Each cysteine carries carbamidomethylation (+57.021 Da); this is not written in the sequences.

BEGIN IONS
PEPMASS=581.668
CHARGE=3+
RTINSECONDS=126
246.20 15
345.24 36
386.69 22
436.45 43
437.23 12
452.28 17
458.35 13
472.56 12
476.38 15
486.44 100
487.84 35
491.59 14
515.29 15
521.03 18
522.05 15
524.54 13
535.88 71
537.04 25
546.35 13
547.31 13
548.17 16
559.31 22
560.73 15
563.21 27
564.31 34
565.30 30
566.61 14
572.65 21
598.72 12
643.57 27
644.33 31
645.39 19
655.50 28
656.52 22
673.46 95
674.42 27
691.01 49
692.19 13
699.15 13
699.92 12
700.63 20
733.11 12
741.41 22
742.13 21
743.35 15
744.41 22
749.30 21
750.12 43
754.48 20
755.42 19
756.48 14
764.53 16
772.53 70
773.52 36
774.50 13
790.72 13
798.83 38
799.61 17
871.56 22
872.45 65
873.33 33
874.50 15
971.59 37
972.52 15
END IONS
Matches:
1) (+26)-LFEVEVEVVNTLVVK (leaning)
Measured neutral mass: 1741.982 Da
Peak assignments: 246.20 is y2 | 345.24 is y3 | 386.69 is y7++ | 436.45 is y8++ | 458.35 is y4 | 486.44 is b8++ | 515.29 is b4 | 535.88 is b9++ | 559.31 is y5 | 643.57 is b11++ | 644.33 is b5 | 655.50 is y12-H2O++ or y6-H2O | 673.46 is y6 | 674.42 is y6 13C | 691.01 is b12-H2O++ | 772.53 is y7 | 773.52 is y7 13C | 798.83 is b14++ | 871.56 is y8 | 872.45 is b7 | 873.33 is b7 13C | 971.59 is b8 | 972.52 is b8 13C

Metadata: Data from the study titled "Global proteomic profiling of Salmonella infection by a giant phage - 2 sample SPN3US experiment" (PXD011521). Digestion enzyme: trypsin. The spectra were recorded on LTQ Orbitrap Velos. MS2 resolution: low (0.5 m/z tolerance).